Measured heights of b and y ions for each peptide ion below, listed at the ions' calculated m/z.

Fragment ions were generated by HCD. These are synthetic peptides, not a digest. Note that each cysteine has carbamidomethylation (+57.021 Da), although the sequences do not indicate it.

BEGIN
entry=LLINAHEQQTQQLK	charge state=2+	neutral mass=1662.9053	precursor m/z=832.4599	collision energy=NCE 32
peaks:
1437.745 [16] y12
1404.723 [20] b12
1324.660 [57] y11
1276.664 [14] b11
1210.617 [26] y10
1148.606 [11] b10
1139.580 [72] y9
1047.558 [24] b9
1002.521 [68] y8
919.500 [20] b8
873.479 [35] y7
791.441 [27] b7
775.918 [19] y13 2+
759.407 [6] b13 2+
745.420 [15] y6
719.376 [58] y12 2+
702.865 [11] b12 2+
662.834 [44] y11 2+
662.398 [21] b6
638.836 [9] b11 2+
617.362 [35] y5
605.812 [14] y10 2+
570.294 [47] y9 2+
525.340 [15] b5
524.283 [8] b9 2+
516.314 [10] y4
454.302 [8] b4
388.255 [23] y3
340.259 [10] b3
260.197 [38] y2
227.175 [100] b2
147.113 [24] y1
END

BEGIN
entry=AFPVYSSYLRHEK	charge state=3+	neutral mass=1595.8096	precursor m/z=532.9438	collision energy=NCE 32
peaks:
1281.659 [2] y10
1184.610 [2] b10
1182.590 [18] y9
1019.527 [15] y8
932.495 [8] y7
845.463 [4] y6
689.859 [89] y11 2+
682.399 [5] y5
641.333 [46] y10 2+
592.809 [11] b10 2+
591.799 [100] y9 2+
569.315 [5] y4
510.267 [15] y8 2+
466.751 [4] y7 2+
413.214 [4] y3
276.155 [3] y2
219.113 [17] b2
207.111 [2] y3 2+
147.113 [9] y1
END

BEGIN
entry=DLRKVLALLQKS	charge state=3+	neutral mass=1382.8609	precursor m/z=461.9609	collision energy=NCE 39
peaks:
1022.672 [13] b9
909.588 [32] b8
796.504 [42] b7
772.493 [4] y7
725.467 [35] b6
659.409 [17] y6
612.383 [51] b5
588.372 [20] y5
513.314 [90] b4
511.840 [4] b9 2+
475.287 [30] y4
455.298 [20] b8 2+
398.756 [15] b7 2+
363.237 [21] b6 2+
362.203 [25] y3
306.695 [38] b5 2+
294.689 [3] y5 2+
257.161 [21] b4 2+
238.147 [3] y4 2+
234.145 [100] y2
229.118 [11] b2
106.050 [18] y1
END

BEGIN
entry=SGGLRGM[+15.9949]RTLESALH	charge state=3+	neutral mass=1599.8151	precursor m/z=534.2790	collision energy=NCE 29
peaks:
723.380 [60] b14 2+
666.838 [20] b13 2+
269.161 [4] y2
156.077 [100] y1
END

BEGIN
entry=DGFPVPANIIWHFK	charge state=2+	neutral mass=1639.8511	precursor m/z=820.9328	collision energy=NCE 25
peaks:
1347.684 [1] b12
1321.742 [32] y11
1224.689 [5] y10
1210.625 [1] b11
1125.620 [100] y9
1028.568 [4] y8
1024.546 [1] b10
957.531 [4] y7
911.462 [1] b9
843.488 [1] y6
763.419 [5] y13 2+
734.909 [11] y12 2+
730.404 [5] y5
661.374 [93] y11 2+
617.319 [8] y4
612.848 [1] y10 2+
563.314 [61] y9 2+
516.245 [17] b5
431.240 [5] y3
417.177 [19] b4
320.124 [16] b3
294.181 [4] y2
147.113 [1] y1
END

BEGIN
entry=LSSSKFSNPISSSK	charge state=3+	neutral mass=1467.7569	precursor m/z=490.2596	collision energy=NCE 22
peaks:
966.489 [3] y9
851.426 [8] b8
819.421 [2] y8
737.383 [2] b7
732.389 [1] y7
678.344 [89] y13 2+
634.828 [100] y12 2+
618.346 [21] y6
591.312 [6] y11 2+
547.796 [4] y10 2+
521.293 [3] y5
474.743 [6] b9 2+
426.217 [3] b8 2+
408.209 [18] y4
366.698 [1] y7 2+
321.177 [2] y3
309.676 [23] y6 2+
201.123 [25] b2
END

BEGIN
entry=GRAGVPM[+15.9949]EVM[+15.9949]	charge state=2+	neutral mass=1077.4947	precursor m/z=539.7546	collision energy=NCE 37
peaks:
913.456 [7] b9
814.388 [57] b8
685.345 [20] b7
638.252 [10] y5
538.310 [4] b6
441.257 [100] b5
407.697 [7] b8 2+
343.176 [16] b7 2+
342.188 [11] b4
285.167 [2] b3
269.658 [37] b6 2+
265.122 [29] y2
214.130 [4] b2
166.053 [93] y1
END

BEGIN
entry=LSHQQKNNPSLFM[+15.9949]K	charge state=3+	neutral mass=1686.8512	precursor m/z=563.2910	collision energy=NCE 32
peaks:
966.471 [4] y8
950.480 [12] b8
852.428 [12] y7
836.437 [8] b7
787.891 [8] y13 2+
744.375 [13] y12 2+
738.385 [100] y6
722.394 [10] b6
697.862 [11] b12 2+
675.845 [9] y11 2+
641.333 [27] y5
624.328 [11] b11 2+
594.299 [22] b5
554.301 [20] y4
524.270 [4] b9 2+
475.744 [21] b8 2+
466.241 [15] b4
441.217 [21] y3
418.722 [22] b7 2+
369.696 [57] y6 2+
338.182 [18] b3
294.148 [18] y2
201.123 [9] b2
147.113 [15] y1
END

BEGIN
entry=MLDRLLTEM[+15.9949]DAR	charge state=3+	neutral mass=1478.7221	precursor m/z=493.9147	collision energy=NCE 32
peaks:
972.518 [4] b8
964.477 [1] y8
851.393 [3] y7
843.476 [4] b7
742.428 [15] b6
738.309 [16] y6
674.848 [69] y11 2+
637.261 [12] y5
629.344 [20] b5
618.306 [48] y10 2+
560.793 [10] y9 2+
516.260 [12] b4
508.218 [16] y4
369.658 [2] y6 2+
361.183 [11] y3
319.134 [1] y5 2+
315.176 [3] b5 2+
258.634 [2] b4 2+
254.613 [2] y4 2+
246.156 [100] y2
245.132 [8] b2
175.119 [15] y1
END